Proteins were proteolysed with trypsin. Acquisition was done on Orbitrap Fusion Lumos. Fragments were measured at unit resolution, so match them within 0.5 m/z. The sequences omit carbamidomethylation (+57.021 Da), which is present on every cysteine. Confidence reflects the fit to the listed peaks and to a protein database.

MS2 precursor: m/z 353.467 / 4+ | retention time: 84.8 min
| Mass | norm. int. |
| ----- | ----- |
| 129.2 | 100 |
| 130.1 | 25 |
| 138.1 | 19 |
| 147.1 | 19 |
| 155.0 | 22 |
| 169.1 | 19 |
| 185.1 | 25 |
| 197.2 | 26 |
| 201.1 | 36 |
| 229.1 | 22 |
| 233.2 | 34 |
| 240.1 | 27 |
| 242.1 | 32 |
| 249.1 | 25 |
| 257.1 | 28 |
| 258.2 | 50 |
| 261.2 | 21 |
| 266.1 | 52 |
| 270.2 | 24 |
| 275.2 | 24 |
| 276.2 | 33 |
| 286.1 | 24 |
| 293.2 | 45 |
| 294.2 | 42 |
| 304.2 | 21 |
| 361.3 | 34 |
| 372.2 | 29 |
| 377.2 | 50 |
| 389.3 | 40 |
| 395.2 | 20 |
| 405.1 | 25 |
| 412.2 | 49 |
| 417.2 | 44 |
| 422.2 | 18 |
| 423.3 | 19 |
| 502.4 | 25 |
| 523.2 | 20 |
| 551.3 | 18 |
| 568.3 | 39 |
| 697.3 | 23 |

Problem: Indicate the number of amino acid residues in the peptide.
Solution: A total of 12 residues.

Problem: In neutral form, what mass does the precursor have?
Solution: 1409.839 Da, where the mass equals 4 times (m/z − 1.00728).

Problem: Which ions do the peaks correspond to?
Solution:
y1: 147.1
y2: 275.2
y2^2+: 138.1
y3: 412.2
y5: 568.3
y6: 697.3
y6^3+: 233.2
y7^3+: 266.1
y8^3+: 304.2
b2: 242.1
b3: 389.3
b4: 502.4
y2-18: 257.1
y5-17: 551.3
b3-17: 372.2
a3: 361.3
b7^2+ or b11^3+: 422.2

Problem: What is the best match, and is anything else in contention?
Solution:
  IKFLLVEGVHQK (99%)